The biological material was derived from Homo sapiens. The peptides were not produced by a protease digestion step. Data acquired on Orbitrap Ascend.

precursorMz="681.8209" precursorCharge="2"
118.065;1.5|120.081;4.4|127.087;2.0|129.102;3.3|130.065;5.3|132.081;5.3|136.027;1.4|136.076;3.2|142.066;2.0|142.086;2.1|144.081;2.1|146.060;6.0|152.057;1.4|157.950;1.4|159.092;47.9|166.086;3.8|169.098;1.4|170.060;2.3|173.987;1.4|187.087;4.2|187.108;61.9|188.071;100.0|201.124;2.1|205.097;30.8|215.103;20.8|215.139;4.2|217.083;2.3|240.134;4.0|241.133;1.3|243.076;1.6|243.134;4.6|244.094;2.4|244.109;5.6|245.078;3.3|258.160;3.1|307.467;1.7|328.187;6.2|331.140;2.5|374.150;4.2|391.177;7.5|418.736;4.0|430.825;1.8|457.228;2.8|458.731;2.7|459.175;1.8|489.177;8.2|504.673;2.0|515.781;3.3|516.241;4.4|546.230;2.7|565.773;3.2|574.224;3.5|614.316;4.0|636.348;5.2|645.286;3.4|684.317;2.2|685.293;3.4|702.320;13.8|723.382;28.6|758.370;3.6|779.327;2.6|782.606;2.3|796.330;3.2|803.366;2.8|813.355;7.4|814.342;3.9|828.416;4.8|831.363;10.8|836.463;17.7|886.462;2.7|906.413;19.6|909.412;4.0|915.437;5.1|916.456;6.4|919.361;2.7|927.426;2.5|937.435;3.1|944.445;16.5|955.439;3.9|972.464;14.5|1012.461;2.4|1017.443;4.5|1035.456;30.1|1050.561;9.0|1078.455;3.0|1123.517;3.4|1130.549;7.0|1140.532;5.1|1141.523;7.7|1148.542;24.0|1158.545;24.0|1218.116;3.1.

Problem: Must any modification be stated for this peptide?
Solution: No, none to report.

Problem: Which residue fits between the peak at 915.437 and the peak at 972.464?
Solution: Gap: 57.027 | Match: glycine (G) | Residue mass: 57.021

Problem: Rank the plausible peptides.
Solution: DVIEKNESGWW
Chance of being right: 99%

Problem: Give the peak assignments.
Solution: y1+ at 205.097 | y2+ at 391.177 | y7+ at 906.413 | y8+ at 1035.456 | y9+ at 1148.542 | b2+ at 215.103 | b3+ at 328.187 | b4+ at 457.228 | b7+ at 828.416 | b8+ at 915.437 | b9+ at 972.464 | b10+ at 1158.545 | y1-H2O+ at 187.087 | y8-H2O+ at 1017.443 | y9-H2O++ at 565.773 | b9-NH3+ at 955.439 | b10-H2O+ at 1140.532 | b10-NH3+ at 1141.523 | a2+ at 187.108 | a10+ at 1130.549 | internal-IE-CO at 215.139 | internal-ES at 217.083 | internal-IE at 243.134 | internal-NE at 244.094 | internal-GW at 244.109 | internal-SGW at 331.140 | imm W at 159.092

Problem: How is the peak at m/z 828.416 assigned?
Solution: That peak, m/z 828.416, is b7+: the first 7 residues (DVIEKNE), charge 1+.

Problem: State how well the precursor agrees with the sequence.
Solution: Calculated m/z: 681.8199; error: +1.5 ppm.